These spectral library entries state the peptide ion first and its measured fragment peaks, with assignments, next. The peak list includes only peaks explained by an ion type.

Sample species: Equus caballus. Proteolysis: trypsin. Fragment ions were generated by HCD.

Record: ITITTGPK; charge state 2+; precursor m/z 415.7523
147.113	34	y1
187.144	68	a2
197.129	19	b2-18
215.139	26	b2
226.155	18	y2-18
244.165	48	y2
301.187	52	y3
402.235	38	y4
503.283	62	y5
598.356	9	y6-18
616.366	83	y6
717.414	100	y7
P(correct): 0.99

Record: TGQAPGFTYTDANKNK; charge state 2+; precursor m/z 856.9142
147.113	3	y1
155.082	28	internal PG
159.077	27	b2
172.108	10	internal QA-28
186.088	13	internal GQ
200.103	5	internal QA
226.119	16	internal APG
243.147	5	y2-18
244.129	3	y2-17
257.125	4	internal GQA
259.141	5	a3
261.157	19	y2
269.125	5	b3-18
287.135	100	b3
302.149	12	internal PGF
330.177	4	a4
340.161	13	b4-18
358.174	27	b4
372.222	3	y3-17
389.251	4	y3
403.199	4	internal PGFT
503.297	5	y4
557.306	4	y5-17
574.332	26	y5
669.826	9	y12-17^2
678.331	26	y12^2
689.355	4	y6
713.854	3	y13^2
773.383	4	y7-17
790.406	19	y7
936.446	3	y8-17
953.470	20	y8
1054.513	17	y9
1258.596	12	y11
1337.657	4	y12-18
1338.645	15	y12-17
1355.660	62	y12
1426.689	5	y13
P(correct): 0.99

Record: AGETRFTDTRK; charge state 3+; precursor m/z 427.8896
147.113	17	y1
202.634	3	y3^2
386.251	3	y3-18
387.239	3	y3-17
404.262	100	y3
444.221	7	internal GETR
462.259	3	y7^2
503.772	3	y8-18^2
512.780	42	y8^2
515.258	3	b5
519.288	8	y4
568.302	7	y9-18^2
577.311	32	y9^2
596.807	11	y10-18^2
597.303	21	y10-17^2
605.813	62	y10^2
620.332	3	y5
767.408	9	y6
P(correct): 0.99